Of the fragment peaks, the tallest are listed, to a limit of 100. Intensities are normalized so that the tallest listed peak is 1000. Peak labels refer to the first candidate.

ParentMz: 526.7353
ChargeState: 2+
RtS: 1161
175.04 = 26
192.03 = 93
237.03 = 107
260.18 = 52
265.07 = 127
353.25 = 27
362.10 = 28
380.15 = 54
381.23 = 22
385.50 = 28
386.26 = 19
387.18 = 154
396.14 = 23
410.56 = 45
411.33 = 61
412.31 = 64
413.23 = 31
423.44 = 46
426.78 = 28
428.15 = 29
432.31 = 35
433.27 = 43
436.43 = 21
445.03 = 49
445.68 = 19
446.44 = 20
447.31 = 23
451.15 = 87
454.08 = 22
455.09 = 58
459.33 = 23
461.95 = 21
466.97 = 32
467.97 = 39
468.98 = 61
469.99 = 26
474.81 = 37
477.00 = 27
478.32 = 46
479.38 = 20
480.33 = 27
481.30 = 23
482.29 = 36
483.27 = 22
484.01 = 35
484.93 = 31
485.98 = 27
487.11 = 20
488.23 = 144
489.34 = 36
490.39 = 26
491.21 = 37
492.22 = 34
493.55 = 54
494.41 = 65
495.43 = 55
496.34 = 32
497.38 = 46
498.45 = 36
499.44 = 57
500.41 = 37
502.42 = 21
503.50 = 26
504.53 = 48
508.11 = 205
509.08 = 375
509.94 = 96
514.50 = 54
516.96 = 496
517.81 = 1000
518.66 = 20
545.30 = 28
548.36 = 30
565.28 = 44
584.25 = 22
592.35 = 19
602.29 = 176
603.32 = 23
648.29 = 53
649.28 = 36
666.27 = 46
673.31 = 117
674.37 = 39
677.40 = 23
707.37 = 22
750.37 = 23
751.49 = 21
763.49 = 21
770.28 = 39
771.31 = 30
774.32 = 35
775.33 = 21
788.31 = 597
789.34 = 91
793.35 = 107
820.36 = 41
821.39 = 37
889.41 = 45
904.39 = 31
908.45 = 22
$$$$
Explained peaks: 175.04: y1 +R; 387.18: y3 +PD; 488.23: y4 +T; 602.29: y5 +N; 673.31: y6 +A; 788.31: y7 +D; 889.41: y8 +T; 265.07: b2 +YT; 380.15: b3 +D; 451.15: b4 +A; 565.28: b5 +N; 666.27: b6 +T; 584.25: y5-H2O; 770.28: y7-H2O; 362.10: b3-H2O; 648.29: b6-H2O; 237.03: a2; 517.81: precursor-H2O++; 489.34: y4 isotope; 603.32: y5 isotope; 674.37: y6 isotope; 789.34: y7 isotope
Matches:
* YTDANTPDR (secure, 99%)
Modifications: none
Chemical formula: C43H65N13O18
Precursor mass error: -1.0 ppm
Share of listed intensity explained: 45%
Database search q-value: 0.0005
Neutral mass: 1051.456 Da
Residues whose order the peaks leave open: P7-D8

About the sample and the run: The digesting enzyme was trypsin. The instrument was LTQ Orbitrap Velos, and the fragmentation method was CID. MS2 resolution: low (0.5 m/z tolerance).